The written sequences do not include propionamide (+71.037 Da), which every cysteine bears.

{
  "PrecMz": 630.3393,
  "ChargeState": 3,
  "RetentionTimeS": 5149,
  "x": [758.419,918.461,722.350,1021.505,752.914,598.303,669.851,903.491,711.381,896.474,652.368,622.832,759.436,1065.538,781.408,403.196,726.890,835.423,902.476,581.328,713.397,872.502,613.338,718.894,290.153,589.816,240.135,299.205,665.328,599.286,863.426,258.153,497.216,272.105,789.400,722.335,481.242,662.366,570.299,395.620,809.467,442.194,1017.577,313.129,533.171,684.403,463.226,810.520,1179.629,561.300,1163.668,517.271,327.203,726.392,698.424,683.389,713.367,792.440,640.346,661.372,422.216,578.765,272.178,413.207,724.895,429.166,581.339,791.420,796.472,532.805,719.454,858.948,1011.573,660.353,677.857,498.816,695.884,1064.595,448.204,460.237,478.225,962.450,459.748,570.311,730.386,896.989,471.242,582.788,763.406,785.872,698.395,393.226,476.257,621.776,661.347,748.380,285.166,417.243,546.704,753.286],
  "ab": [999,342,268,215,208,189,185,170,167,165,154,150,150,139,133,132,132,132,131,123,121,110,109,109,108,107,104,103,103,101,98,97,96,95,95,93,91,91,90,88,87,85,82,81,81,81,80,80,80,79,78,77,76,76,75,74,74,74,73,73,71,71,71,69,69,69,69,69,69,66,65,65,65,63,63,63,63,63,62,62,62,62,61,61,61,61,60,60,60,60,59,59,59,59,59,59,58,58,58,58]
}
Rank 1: PCIGGVILFHETLYQK, almost certain
Chemical formula: C88H137N21O23S | Error: +2.3 ppm | Backbone bonds with an ion: 12 of 15 | Protein match: Fructose-bisphosphate aldolase A (ALDOA, P04075) | Species: Homo sapiens | Specificity: one end was not made by the enzyme | Order not fixed by the main ion series: Y14-K16
Annotation: 272.105 b2, 327.203 int(IGGV), 481.242 int(HETL), 570.311 a6, 589.816 y9++, 598.303 b6, 652.368 y5, 669.851 b12++, 683.389 a7, 695.884 y11++, 711.381 b7, 726.392 b13++, 726.890 b13++ iso1, 752.914 y13++, 763.406 y6-H2O, 781.408 y6, 809.467 y14++, 863.426 b15-NH3++, 896.474 y15++, 918.461 y7, 1065.538 y8

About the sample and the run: Origin (species): Homo sapiens. Sample details: material: cerebral cortex; clinical group: chronic traumatic encephalopathy; extract: sarkosyl-insoluble fraction. Proteins were digested with trypsin. Spectra from timsTOF Pro.